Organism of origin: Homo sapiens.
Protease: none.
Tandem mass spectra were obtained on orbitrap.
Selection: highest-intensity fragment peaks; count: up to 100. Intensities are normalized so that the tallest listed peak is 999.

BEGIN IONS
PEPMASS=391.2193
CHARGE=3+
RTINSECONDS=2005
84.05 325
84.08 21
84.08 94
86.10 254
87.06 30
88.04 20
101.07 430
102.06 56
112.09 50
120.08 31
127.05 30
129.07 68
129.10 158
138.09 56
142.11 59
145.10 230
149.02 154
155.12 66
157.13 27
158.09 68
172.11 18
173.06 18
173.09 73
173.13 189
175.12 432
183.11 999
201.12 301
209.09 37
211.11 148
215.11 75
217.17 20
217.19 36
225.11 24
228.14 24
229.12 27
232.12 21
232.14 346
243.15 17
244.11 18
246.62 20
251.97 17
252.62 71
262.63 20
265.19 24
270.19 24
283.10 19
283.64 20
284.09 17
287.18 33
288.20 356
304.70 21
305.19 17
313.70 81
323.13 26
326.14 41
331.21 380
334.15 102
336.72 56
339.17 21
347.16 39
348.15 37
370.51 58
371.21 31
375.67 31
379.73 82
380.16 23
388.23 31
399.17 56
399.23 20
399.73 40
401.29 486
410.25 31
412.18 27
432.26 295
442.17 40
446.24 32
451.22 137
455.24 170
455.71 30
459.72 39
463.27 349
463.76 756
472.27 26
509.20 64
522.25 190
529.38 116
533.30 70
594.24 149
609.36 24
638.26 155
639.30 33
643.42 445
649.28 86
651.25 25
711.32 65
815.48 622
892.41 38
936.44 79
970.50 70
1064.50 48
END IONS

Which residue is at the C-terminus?
Arginine [R].

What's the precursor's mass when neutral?
Taking the proton mass 1.00728 off the m/z and then multiplying by 3 gives 1170.636 Da.

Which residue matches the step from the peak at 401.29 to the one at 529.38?
The gap equals 128.09 and corresponds to lysine (K), which has a residue mass of 128.09.

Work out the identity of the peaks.
y1	175.12
y2	288.20
y3	401.29
y4	529.38
y4^2	265.19
y5	643.42
y6^2	379.73
y7	815.48
y8^2	472.27
b2	229.12
y1-17	158.09
y5-17^2	313.70
y6-17^2	371.21
y7-18^2	399.23
y7-17^2	399.73
y8-18^2	463.27
y8-17^2	463.76
b2-18	211.11
b3-18	339.17
a1	102.06
a2	201.12
internal-GD	173.06
internal-VQ	228.14
internal-NK	243.15
E-18 immonium	84.05
K-17 immonium	84.08
L/I immonium	86.10
N immonium	87.06
D immonium	88.04
Q immonium	101.07
R-17 immonium	112.09

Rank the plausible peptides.
EVQGDNKLLR
Chance of being right: 0.99
Lower-ranked matches: nothing close

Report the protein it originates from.
Coiled-coil domain-containing protein 149 (CCDC149, Q6ZUS6), residues 63 to 72.

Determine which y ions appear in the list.
y1, y2, y3, y4, y5, y6, y7 and y8.